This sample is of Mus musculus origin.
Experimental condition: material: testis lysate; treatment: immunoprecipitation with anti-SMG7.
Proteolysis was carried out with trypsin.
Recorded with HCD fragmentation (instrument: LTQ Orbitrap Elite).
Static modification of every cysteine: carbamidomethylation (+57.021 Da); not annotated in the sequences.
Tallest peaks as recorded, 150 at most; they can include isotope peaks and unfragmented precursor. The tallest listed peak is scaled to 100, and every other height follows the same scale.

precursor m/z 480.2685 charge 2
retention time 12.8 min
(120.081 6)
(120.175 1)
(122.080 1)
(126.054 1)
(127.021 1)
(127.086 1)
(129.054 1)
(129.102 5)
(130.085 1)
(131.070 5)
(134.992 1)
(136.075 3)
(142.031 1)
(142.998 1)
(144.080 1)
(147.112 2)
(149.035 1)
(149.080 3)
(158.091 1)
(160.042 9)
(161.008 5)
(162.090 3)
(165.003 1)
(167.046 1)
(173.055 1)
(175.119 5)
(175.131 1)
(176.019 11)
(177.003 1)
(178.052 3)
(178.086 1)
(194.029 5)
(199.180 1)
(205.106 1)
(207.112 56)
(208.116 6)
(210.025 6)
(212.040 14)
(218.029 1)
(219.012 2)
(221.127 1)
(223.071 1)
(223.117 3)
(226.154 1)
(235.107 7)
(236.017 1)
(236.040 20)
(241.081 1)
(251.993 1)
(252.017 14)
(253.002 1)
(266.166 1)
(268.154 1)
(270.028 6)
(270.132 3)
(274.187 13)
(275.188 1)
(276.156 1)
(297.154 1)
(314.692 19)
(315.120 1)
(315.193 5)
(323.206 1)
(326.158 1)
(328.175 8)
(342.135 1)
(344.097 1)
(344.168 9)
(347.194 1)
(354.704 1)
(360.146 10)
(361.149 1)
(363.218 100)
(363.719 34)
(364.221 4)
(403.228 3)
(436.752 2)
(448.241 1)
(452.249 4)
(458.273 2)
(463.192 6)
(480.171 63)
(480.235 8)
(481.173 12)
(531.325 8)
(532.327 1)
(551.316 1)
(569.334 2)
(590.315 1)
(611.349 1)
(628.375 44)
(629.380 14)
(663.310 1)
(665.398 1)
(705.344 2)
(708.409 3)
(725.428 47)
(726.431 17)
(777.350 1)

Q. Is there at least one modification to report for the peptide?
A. No, there is none to report.

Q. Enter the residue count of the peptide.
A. A total of 8 residues.

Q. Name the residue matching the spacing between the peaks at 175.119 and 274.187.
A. The two peaks differ by 99.068; this matches valine (V), residue mass 99.068.

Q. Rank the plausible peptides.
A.
* SFPPKEVR	confident, 99%

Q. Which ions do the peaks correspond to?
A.
y1: 175.119
y2: 274.187
y3: 403.228
y4: 531.325
y4^2: 266.166
y5: 628.375
y5^2: 314.692
y6: 725.428
y6^2: 363.218
y7^2: 436.752
b2: 235.107
y1-17: 158.091
y5-17: 611.349
y6-17: 708.409
y6-17^2: 354.704
a2: 207.112
int(PK): 226.154
int(PPK): 323.206
int(PPKE): 452.249
int(PPKEV): 551.316
immonium F: 120.081
a2 iso1: 208.116
y2 iso1: 275.188
y5^2 iso1: 315.193
y6^2 iso1: 363.719
y6^2 iso2: 364.221
y4 iso1: 532.327
y5 iso1: 629.380
y6 iso1: 726.431

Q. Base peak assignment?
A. m/z 363.218 is labelled y6^2, which refers to the last 6 residues (PPKEVR), charge 2+.

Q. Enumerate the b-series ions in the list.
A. b2.

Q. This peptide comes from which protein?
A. Isoform 3 of Nonsense-mediated mRNA decay factor SMG7 (Smg7, Q5RJH6-3), residues 560 to 567.